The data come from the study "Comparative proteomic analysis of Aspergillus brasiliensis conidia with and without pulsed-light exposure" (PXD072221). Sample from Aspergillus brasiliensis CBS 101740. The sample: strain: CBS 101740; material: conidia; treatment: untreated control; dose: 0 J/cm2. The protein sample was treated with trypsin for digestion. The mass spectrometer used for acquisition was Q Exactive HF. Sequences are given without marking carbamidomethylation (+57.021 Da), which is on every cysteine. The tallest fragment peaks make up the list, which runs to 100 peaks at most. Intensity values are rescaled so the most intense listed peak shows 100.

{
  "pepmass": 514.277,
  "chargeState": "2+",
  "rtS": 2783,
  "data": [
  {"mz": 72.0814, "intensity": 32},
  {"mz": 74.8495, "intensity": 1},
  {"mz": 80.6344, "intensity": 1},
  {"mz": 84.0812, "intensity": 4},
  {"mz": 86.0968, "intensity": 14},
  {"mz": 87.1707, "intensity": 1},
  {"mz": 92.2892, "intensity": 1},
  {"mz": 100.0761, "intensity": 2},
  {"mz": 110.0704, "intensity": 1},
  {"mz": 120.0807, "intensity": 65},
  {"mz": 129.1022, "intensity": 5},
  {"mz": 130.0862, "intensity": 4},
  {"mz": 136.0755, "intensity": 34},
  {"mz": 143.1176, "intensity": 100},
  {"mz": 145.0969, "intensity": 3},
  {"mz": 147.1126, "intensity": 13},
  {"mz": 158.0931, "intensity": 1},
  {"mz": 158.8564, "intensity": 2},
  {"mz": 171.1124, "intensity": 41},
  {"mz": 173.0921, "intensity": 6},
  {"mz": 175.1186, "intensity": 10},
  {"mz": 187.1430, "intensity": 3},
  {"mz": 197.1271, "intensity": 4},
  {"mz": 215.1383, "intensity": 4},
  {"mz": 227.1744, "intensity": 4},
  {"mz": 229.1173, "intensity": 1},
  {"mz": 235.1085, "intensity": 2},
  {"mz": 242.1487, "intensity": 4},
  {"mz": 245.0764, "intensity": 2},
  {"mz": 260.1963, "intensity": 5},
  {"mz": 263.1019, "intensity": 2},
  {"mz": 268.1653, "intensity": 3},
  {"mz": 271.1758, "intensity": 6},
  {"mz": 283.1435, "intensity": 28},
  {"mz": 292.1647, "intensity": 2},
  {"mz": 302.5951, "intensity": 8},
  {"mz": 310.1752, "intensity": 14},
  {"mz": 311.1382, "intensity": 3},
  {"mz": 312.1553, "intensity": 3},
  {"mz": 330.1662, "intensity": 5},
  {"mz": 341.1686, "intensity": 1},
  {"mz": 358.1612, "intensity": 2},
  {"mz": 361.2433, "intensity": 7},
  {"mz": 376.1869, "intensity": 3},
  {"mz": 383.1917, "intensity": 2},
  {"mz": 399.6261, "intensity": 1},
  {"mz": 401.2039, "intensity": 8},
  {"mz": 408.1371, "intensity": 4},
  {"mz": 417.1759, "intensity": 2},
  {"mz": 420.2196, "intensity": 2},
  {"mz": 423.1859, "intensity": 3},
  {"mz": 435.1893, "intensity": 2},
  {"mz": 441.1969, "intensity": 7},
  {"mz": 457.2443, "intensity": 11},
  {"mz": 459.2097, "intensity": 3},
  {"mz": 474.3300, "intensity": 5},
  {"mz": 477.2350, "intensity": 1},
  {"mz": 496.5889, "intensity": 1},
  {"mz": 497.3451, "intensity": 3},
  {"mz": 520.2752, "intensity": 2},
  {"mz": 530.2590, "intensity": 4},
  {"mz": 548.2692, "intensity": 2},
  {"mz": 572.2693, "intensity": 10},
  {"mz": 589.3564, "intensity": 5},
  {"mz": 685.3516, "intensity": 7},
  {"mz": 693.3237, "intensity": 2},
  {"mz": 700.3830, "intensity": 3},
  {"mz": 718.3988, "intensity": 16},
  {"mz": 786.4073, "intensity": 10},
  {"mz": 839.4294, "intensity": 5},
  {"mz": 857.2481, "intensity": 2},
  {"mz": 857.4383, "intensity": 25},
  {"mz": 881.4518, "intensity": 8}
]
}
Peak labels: 147.1126 y1+, 310.1752 y2+, 457.2443 y3+, 572.2693 y4+, 685.3516 y5+, 786.4073 y6+, 857.4383 y7+, 171.1124 b2+, 242.1487 b3+, 129.1022 y1-H2O+, 130.0862 y1-NH3+, 292.1647 y2-H2O+, 839.4294 y7-H2O+, 420.2196 y7-H2O++, 143.1176 a2+, 145.0969 internal-AT-CO, 173.0921 internal-AT, 187.1430 internal-TI-CO, 197.1271 internal-TI-H2O, 215.1383 internal-TI, 229.1173 internal-ID, 235.1085 internal-DF-CO, 263.1019 internal-DF, 312.1553 internal-TID-H2O, 330.1662 internal-TID, 376.1869 internal-IDF, 401.2039 internal-ATID, 477.2350 internal-TIDF, 72.0814 V immonium, 84.0812 K-NH3 immonium, 86.0968 L/I immonium, 120.0807 F immonium, 136.0755 Y immonium
Proposed sequence: AVATIDFYK
ID confidence: 0.99
Runners-up: none in contention
Molecular formula: C49H74N10O14
Calculated monoisotopic mass: 1026.5386 Da
Intensity explained: 73%
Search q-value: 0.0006
Neutral mass: 1026.539 Da
Residues the ladder does not order: A1-V2
Probable second peptide in the scan: FYEDITIK (2+), giving 260.1963 y2+, 311.1382 b2+, 361.2433 y3+, 474.3300 y4+, 589.3564 y5+, 718.3988 y6+